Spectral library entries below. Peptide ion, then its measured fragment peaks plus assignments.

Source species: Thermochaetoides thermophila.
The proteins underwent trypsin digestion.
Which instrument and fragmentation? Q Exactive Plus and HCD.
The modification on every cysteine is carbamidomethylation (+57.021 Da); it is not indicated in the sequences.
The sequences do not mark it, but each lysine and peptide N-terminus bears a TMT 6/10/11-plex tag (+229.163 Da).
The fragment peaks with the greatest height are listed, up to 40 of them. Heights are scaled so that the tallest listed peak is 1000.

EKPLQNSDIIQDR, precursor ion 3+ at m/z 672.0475
[1298.665,284] "y11"
[1088.531,77] "y9"
[977.577,341]
[960.473,216] "y8"
[929.007,779]
[928.513,122]
[920.510,299] "b12 2+"
[892.984,106]
[846.429,131] "y7"
[828.469,145] "y12 2+"
[813.422,83]
[798.976,107] "b10 2+"
[777.401,81]
[759.402,103] "y6"
[742.430,401] "b9 2+"
[685.886,1000] "b8 2+"
[685.383,79]
[677.371,90] "b8-NH3 2+"
[666.375,391] "parent-NH3 3+"
[666.047,127] "parent-H2O 3+"
[644.371,327] "y5"
[640.368,484]
[639.863,124]
[607.347,90]
[584.856,81] "b6 2+"
[531.285,93] "y4"
[527.835,195] "b5 2+"
[463.806,133] "b4 2+"
[449.809,194]
[444.946,89]
[376.274,116]
[367.228,126]
[359.212,111] "b1"
[358.738,209] "b2 2+"
[344.741,197]
[248.180,388]
[230.170,369] "whole tag"
[175.119,472] "y1"
[173.469,180]
[110.071,87]
Confidence in the match: 99%

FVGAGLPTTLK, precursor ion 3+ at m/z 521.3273
[788.507,240] "y5"
[774.470,516] "b6"
[773.467,22]
[770.497,72] "y5-H2O"
[752.486,15]
[746.475,214] "a6"
[701.439,184]
[691.454,254] "y4"
[673.443,21] "y4-H2O"
[661.386,1000] "b5"
[660.384,44]
[655.434,34]
[633.391,30] "a5"
[604.365,128] "b4"
[590.406,349] "y3"
[589.403,16]
[576.370,25] "a4"
[572.396,22] "y3-H2O"
[533.328,100] "b3"
[489.359,265] "y2"
[476.306,63] "b2"
[448.311,14] "a2"
[394.757,128] "y5 2+"
[385.751,20] "y5-H2O 2+"
[377.239,68] "b1"
[376.746,48]
[376.275,343] "y1"
[375.272,13]
[349.243,17] "a1"
[328.220,28]
[302.686,25]
[300.154,20] "internal PTT"
[282.144,60] "internal PTT-H2O"
[264.134,31]
[230.170,63] "whole tag"
[199.107,76] "internal PT"
[187.144,17]
[185.092,14]
[181.097,51] "internal PT-H2O"
[171.112,91] "internal GL"
Confidence in the match: 99%